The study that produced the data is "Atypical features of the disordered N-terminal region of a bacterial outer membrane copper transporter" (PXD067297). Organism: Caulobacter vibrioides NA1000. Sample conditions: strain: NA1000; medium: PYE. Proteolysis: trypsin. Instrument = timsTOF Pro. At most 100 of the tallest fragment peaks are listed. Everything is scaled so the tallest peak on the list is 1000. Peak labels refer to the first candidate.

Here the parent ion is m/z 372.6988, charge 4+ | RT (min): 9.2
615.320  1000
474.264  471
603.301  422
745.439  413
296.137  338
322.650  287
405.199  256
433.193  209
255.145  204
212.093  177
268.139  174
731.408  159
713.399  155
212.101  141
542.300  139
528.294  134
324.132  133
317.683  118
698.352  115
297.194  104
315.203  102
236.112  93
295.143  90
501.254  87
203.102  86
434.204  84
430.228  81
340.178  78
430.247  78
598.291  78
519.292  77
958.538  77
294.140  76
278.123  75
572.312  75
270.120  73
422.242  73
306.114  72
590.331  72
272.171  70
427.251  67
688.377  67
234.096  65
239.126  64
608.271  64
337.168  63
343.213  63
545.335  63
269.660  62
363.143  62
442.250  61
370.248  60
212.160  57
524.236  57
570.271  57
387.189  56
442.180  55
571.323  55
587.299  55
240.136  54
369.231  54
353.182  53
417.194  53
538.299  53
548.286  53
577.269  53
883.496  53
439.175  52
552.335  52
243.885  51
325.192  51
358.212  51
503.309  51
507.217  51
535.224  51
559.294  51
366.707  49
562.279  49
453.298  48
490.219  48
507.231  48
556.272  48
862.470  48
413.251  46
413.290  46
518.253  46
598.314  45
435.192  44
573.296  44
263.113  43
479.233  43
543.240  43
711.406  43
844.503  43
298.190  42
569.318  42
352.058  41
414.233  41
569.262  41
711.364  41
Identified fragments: y2 at 272.171, y4 at 474.264, y5 at 603.301, y6 at 731.408, y7 at 844.503, y9 at 958.538, y10^2 at 528.294, b3 at 296.137, b4 at 433.193, b6^2 at 294.140, b7^2 at 322.650, y2-NH3 at 255.145, y6-H2O at 713.399, y7-NH3^2 at 414.233, y8-H2O at 883.496, y8-H2O^2 at 442.250, y10-H2O^2 at 519.292, b3-H2O at 278.123, b6-H2O at 569.262, a3 at 268.139, a4 at 405.199
Candidates:
- HTGHPGGIKETTPR (very high, 99%)
Mods: none
Theoretical neutral mass: 1486.7641 Da
Explained intensity: 35%
Source protein: Large ribosomal subunit protein uL13 (rplM, A0A0H3C7X8)
Organism: Caulobacter vibrioides